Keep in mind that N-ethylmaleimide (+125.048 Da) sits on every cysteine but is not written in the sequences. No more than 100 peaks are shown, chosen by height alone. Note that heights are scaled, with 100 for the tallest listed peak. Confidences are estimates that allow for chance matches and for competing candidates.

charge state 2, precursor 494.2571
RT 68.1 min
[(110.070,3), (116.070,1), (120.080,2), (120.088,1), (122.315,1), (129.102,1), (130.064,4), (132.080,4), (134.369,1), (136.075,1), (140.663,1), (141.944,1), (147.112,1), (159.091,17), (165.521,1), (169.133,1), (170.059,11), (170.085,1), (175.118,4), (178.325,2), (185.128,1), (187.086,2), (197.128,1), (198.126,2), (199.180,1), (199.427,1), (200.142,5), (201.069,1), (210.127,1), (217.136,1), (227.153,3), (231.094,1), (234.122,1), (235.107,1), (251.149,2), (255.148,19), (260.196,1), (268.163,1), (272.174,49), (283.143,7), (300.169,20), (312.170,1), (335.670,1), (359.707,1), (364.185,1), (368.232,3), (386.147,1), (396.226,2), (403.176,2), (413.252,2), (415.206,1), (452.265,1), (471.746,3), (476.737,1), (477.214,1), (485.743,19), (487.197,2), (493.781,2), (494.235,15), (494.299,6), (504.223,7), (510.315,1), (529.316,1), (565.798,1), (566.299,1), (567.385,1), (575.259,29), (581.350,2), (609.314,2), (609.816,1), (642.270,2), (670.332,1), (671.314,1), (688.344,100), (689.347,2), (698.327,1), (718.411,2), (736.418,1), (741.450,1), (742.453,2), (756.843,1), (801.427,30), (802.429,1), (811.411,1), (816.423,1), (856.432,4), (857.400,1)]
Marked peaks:
y1	175.118
y2	403.176
y3	504.223
y4	575.259
y5	688.344
y6	801.427
b2	300.169
b3	413.252
y2-NH3	386.147
y3-NH3	487.197
y5-H2O	670.332
y5-NH3	671.314
y5-H2O++	335.670
a2	272.174
precursor-NH3++	485.743
int LA	185.128
imm W	159.091
y5 isotope	689.347
y6 isotope	802.429
Possible peptides:
1. WLLATCR 0.99
Mods: only the fixed ones; Precursor error: -1.1 ppm; Explained intensity: 67%; Cleavages seen: 6 of 6; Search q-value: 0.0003; Precursor neutral mass: 986.500 Da; Order not fixed by the main ion series: none

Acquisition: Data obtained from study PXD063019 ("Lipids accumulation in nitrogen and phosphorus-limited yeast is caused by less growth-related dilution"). Organisms in this study: Yarrowia lipolytica and Rhodotorula toruloides. Sample conditions: strain: IFO0880; material: cells; method: label-free data-dependent acquisition, Orbitrap Fusion Lumos. Protein digestion was performed with trypsin. The technique used to fragment the peptides was HCD.